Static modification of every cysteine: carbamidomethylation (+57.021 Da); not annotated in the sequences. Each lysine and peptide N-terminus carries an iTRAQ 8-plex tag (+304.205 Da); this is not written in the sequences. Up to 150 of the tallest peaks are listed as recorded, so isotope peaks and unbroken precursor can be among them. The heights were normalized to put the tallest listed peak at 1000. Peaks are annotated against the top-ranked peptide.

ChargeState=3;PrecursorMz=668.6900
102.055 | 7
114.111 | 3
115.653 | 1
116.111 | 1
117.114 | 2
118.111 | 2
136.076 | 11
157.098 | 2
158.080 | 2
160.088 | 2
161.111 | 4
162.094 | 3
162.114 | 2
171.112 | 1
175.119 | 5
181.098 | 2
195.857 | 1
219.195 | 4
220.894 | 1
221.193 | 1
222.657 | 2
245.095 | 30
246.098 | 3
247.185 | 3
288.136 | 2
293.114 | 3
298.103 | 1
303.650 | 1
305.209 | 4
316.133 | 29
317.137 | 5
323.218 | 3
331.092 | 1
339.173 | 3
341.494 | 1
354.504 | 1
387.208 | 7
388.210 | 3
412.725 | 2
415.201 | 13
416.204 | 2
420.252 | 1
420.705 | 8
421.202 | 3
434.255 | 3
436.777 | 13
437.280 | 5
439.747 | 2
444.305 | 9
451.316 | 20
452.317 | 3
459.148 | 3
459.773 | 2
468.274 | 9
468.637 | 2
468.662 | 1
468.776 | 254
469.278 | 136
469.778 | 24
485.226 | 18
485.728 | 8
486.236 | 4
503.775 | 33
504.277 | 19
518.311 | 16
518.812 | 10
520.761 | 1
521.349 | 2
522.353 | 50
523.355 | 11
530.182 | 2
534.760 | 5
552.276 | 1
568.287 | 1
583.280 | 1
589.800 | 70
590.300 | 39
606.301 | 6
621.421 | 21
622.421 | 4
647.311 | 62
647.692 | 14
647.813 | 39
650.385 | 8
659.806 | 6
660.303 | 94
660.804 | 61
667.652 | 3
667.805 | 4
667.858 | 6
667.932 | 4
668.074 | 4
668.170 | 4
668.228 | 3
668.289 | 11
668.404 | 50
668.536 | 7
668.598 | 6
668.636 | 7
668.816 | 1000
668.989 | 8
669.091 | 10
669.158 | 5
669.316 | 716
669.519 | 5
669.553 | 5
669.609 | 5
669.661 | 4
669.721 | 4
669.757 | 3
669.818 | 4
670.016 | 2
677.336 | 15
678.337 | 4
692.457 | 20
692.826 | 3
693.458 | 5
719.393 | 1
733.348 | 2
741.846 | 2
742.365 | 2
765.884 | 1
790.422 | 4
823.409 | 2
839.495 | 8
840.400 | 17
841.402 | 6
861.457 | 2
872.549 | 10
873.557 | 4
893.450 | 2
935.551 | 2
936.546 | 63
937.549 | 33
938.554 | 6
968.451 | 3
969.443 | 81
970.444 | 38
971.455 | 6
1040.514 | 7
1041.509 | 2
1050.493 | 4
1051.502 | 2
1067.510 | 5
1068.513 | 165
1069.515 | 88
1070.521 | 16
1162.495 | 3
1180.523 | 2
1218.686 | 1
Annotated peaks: y1 +K 451.316 | y2 +A 522.353 | y3 +V 621.421 | y4 +A 692.457 | y5 +M(+15.99) 839.495 | y5^2 420.252 | y6 +P 936.546 | y6^2 468.776 | y7^2 +V 518.311 | b1 +E 434.255 | b3 +GD 606.301 | b4 +A 677.336 | b5 +Y 840.400 | b6 +E 969.443 | b7 +V 1068.513 | y6-CH4SO 872.549 | y6-CH4SO^2 436.777 | b7-H2O 1050.493 | a7 1040.514 | internal AV 171.112 | internal PM(+15.99) 245.095 | internal YE 293.114 | internal PM(+15.99)A 316.133 | internal VPM(+15.99)A 415.201 | internal PM(+15.99)AVA 486.236 | imm(E) 102.055 | imm(Y) 136.076 | whole tag 305.209 | tag reporter 114.111 | tag reporter 116.111 | tag reporter 117.114 | tag reporter 118.111 | internal PM(+15.99) iso1 246.098 | internal PM(+15.99)A iso1 317.137 | internal VPM(+15.99)A iso1 416.204 | y6-CH4SO^2 iso1 437.280 | y1 iso1 452.317 | y6^2 iso1 469.278 | y6^2 iso2 469.778 | y7^2 iso1 518.812 | y2 iso1 523.355 | y3 iso1 622.421 | b4 iso1 678.337 | y4 iso1 693.458 | b5 iso1 841.402 | y6-CH4SO iso1 873.557 | y6 iso1 937.549 | y6 iso2 938.554 | b6 iso1 970.444 | b6 iso2 971.455 | a7 iso1 1041.509 | b7-H2O iso1 1051.502 | b7 iso1 1069.515 | b7 iso2 1070.521
ID: EGDAYEVPM(+15.99)AVAK
Certainty: 0.99
Lower-ranked matches: none
Molecular formula: C74[13C]14H142N20[15N]2O28S
Monoisotopic mass: 2003.0495 Da
Mass error: -0.7 ppm
Matched intensity: 34%
Bond coverage: 11 of 12
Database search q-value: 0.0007
Measured neutral mass: 2003.048 Da

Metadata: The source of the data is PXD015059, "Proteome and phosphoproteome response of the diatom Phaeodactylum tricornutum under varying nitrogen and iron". Derived from Phaeodactylum tricornutum. Digestion: trypsin. Tandem mass spectra were obtained on LTQ Orbitrap Velos.